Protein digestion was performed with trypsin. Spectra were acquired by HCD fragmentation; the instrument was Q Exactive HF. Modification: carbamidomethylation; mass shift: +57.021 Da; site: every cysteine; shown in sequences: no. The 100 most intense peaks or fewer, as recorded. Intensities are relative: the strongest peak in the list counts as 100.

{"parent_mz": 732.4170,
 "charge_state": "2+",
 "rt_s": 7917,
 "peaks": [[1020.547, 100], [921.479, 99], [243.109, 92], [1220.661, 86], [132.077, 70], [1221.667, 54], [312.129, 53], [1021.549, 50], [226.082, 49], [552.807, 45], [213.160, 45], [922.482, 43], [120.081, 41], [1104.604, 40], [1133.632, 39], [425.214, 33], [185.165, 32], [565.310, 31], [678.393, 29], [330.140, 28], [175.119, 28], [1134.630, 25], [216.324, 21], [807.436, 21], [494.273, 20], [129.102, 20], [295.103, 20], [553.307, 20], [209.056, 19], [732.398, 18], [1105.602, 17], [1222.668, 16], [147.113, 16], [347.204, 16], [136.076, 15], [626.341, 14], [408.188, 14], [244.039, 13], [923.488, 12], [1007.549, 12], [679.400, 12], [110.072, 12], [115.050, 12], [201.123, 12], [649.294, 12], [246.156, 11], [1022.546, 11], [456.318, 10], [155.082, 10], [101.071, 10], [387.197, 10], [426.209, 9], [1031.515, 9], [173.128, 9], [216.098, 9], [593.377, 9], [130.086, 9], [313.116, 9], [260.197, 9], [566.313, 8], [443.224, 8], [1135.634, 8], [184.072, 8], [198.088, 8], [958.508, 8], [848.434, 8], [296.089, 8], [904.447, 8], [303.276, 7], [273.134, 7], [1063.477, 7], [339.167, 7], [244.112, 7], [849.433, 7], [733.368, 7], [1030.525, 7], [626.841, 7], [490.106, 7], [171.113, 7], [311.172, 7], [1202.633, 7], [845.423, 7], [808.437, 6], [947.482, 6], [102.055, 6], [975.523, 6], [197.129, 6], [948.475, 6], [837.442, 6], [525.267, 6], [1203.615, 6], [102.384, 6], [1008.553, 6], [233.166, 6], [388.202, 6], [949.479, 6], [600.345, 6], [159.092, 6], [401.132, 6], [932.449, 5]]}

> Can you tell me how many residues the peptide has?
Peptide length = 13 residues.

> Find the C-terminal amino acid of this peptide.
K, that is, lysine.

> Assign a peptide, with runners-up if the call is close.
#1 VLFPGIEDHPVLK 0.99

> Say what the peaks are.
147.113 -> y1 +K, 260.197 -> y2 +L, 456.318 -> y4 +PV, 593.377 -> y5 +H, 837.442 -> y7 +ED, 1007.549 -> y9 +GI, 1104.604 -> y10 +P, 552.807 -> y10++, 626.341 -> y11++ +F, 213.160 -> b2 +VL, 129.102 -> y1-H2O, 130.086 -> y1-NH3, 185.165 -> a2, 102.055 -> immonium E, 110.072 -> immonium H, 120.081 -> immonium F, 553.307 -> y10++ 13C, 626.841 -> y11++ 13C, 1008.553 -> y9 13C, 1105.602 -> y10 13C

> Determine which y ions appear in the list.
y1, y2, y4, y5, y7, y9, y10 and y11.

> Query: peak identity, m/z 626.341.
m/z 626.341, ion y11++, the last 11 residues (FPGIEDHPVLK), charge 2+.